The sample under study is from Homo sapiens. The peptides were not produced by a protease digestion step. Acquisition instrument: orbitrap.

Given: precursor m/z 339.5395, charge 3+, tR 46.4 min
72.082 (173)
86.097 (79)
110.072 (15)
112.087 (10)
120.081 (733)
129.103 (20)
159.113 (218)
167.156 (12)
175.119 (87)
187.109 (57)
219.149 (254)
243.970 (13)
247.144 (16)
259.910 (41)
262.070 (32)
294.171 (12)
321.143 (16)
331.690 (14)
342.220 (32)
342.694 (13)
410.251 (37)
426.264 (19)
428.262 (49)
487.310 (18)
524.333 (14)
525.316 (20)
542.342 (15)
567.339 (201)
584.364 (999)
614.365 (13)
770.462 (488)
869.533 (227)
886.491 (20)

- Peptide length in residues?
  Length: 9 residues.

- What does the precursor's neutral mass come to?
  From (m/z − 1.00728) × 3 we get 1015.597 Da.

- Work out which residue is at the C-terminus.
  Arginine, i.e. R.

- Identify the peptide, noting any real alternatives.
  FVSVPGVRR [confident, 99%]

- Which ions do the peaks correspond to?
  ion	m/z
y1	175.119
y4	487.310
y5	584.364
y6 2+	342.220
y7	770.462
y8	869.533
b2	247.144
y5-NH3	567.339
y8-H2O 2+	426.264
a2	219.149
int VS-CO	159.113
int VS	187.109
int PGVR	410.251
imm. V	72.082
imm. R-NH3	112.087
imm. F	120.081

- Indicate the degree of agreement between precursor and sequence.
  Taking 339.5382 as the calculated m/z, the error equals +3.9 ppm.

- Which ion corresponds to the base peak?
  It is y5 at m/z 584.364: the last 5 residues (PGVRR), charge 1+.

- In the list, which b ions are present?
  b2.